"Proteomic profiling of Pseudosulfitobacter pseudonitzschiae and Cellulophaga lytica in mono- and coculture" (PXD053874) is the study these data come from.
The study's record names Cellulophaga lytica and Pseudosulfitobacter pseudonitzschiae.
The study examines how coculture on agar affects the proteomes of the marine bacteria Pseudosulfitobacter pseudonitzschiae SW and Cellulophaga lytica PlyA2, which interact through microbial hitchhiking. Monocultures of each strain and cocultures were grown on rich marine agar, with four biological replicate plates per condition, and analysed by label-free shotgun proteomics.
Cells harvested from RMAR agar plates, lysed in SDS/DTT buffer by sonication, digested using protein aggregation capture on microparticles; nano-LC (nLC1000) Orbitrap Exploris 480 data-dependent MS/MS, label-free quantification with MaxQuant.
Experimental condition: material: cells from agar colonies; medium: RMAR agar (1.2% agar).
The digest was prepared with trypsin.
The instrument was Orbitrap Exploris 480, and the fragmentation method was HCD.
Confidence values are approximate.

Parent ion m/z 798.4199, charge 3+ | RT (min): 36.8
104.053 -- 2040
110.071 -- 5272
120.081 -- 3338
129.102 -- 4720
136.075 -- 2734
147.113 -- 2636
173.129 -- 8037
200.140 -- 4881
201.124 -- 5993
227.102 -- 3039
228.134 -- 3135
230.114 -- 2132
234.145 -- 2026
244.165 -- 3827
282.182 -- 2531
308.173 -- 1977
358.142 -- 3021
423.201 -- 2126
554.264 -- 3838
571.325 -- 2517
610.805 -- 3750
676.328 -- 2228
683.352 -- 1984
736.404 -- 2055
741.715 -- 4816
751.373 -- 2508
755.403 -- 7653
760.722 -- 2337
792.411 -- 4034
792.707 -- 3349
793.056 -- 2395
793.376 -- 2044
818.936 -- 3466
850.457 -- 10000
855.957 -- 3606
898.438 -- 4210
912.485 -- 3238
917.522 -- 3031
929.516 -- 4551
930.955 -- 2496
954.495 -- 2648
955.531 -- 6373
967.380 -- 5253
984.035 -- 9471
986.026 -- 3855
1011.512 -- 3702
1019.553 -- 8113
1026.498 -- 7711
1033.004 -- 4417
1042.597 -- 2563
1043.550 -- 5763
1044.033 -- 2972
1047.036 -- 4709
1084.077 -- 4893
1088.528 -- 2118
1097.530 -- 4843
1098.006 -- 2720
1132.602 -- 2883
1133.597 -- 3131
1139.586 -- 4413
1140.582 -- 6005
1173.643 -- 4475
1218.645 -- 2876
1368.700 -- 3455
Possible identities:
1. LGHDFIGTEHLMLGLLRDGNGK, probability 0.90
Modified residues: none; Chemical formula: C105H169N31O31S; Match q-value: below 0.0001; Protein match: ATPase AAA-2 domain protein (Celly_2413, F0RHG4)
Explained peaks:
imm M 104.053
imm H 110.071
imm F 120.081
y1-H2O 129.102
y1 147.113
b3 308.173
b4 423.201
b10^2+ 554.264
b11^2+ 610.805
b12^2+ 676.328
b6 683.352
y20^3+ 741.715
y21^3+ 760.722
p-H2O^3+ 792.411
y15-NH3^2+ 818.936
y16^2+ 855.957
y17^2+ 912.485
y9 929.516
y18^2+ 986.026
y10 1042.597
y19^2+ 1043.550
y21^2+ 1140.582
y11 1173.643